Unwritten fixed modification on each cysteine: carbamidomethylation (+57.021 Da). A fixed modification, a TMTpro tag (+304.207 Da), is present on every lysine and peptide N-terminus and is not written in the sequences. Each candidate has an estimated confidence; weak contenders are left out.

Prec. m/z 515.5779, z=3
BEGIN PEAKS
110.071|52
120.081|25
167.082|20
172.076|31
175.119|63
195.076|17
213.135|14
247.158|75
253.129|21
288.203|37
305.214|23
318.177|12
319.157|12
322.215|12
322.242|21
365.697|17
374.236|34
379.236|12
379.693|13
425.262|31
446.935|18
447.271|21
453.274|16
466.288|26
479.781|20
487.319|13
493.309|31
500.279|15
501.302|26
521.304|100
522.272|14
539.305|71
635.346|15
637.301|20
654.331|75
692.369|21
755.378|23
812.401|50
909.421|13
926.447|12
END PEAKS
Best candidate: S[Phospho]FNGTDNHIR
Conf.: 99%
Chemical formula: C56[13C]7H99N18[15N]2O23P | Intensity explained: 58% | Bond coverage: 8 of 9 | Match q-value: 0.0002 | From protein: Protein FAM83B (FAM83B, Q5T0W9) | Taxon: Homo sapiens
Ions assigned: y(1) +R 175.119; y(2) +I 288.203; y(3) +H 425.262; y(3)++ 213.135; y(4) +N 539.305; y(5) +D 654.331; y(6) +T 755.378; y(7) +G 812.401; y(8) +N 926.447; y(5)-NH3 637.301; y(5)-NH3++ 319.157; y(8)-NH3 909.421; b(2)-H3PO4 521.304; b(3)-H3PO4 635.346; b(4)-H3PO4 692.369; Imm-H 110.071; Imm-F 120.081; intact tag 305.214

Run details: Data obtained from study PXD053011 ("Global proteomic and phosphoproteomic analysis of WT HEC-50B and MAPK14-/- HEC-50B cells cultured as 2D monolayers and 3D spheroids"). The sample was sourced from Homo sapiens. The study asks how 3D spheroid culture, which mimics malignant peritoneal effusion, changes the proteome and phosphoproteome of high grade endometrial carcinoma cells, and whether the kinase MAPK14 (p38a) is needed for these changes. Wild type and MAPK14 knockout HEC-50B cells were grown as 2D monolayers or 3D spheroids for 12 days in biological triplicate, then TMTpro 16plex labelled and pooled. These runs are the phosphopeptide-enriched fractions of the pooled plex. Conditions of this sample: strain: HEC-50B; material: cells; time: 12 days culture; extract: phosphopeptides (Fe-NTA enrichment); mixed conditions: wild type and MAPK14 knockout, 2D monolayer and 3D spheroid; fraction: 1. Digestion protease: trypsin. These are HCD spectra acquired on Orbitrap Exploris 480.